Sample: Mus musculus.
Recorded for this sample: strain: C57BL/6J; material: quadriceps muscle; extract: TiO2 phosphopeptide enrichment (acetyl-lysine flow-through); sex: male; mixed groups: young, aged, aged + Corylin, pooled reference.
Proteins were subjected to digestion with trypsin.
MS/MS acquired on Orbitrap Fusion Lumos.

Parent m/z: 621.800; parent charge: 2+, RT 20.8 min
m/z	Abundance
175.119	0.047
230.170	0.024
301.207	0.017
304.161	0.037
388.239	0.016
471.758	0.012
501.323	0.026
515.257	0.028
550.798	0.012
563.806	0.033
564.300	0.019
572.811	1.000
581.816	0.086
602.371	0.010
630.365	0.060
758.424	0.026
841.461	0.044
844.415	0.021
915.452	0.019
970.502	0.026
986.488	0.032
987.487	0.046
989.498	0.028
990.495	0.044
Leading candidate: [TMT6plex]-ASLEQT[Phospho]ER 99%
Calculated mass: 1241.5856 Da
Intensity explained: 81%
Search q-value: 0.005
Protein: Myosin-4 (Myh4, Q5SX39)
Position in protein: 1694-1701
Organism: Mus musculus
Observed mass: 1241.585 Da
Order taken from the database: none
Peak assignments: prec-H3PO4^2+ at 572.811, b4 at 630.365, y1 at 175.119, b6-H3PO4 at 841.461, y2 at 304.161, y4-H3PO4 at 515.257, b5 at 758.424, b7-H3PO4 at 970.502, b3 at 501.323, cleaved tag at 230.170, y7-H3PO4 at 844.415, b1 at 301.207, b2 at 388.239, a4 at 602.371